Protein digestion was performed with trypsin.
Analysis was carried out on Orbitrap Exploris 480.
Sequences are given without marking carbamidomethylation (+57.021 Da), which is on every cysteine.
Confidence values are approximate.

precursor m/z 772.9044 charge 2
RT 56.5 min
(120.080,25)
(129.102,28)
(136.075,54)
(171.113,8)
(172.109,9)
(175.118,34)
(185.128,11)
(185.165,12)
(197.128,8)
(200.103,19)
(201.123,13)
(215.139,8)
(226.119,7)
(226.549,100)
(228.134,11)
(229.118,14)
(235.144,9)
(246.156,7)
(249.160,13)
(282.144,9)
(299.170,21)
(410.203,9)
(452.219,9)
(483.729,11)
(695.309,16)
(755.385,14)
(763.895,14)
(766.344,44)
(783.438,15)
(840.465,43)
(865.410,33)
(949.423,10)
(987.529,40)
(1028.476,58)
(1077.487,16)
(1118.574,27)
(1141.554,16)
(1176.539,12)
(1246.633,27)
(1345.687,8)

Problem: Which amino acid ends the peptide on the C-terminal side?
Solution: Arginine, symbol R.

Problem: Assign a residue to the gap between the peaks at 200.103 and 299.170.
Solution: The two peaks differ by 99.067; this matches valine (V), residue mass 99.068.

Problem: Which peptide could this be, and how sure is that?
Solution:
  QAVQMFGPAQAAVAR 99%

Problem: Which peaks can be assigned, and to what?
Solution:
- 175.118: y1
- 246.156: y2
- 783.438: y8
- 840.465: y9
- 987.529: y10
- 1118.574: y11
- 1246.633: y12
- 1345.687: y13
- 200.103: b2
- 299.170: b3
- 282.144: b3-NH3
- 410.203: b4-NH3
- 172.109: a2
- 763.895: p-H2O²⁺
- 226.119: int GPA
- 120.080: immonium F

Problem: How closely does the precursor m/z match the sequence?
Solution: Against the calculated m/z of 772.9037, the error is +0.9 ppm.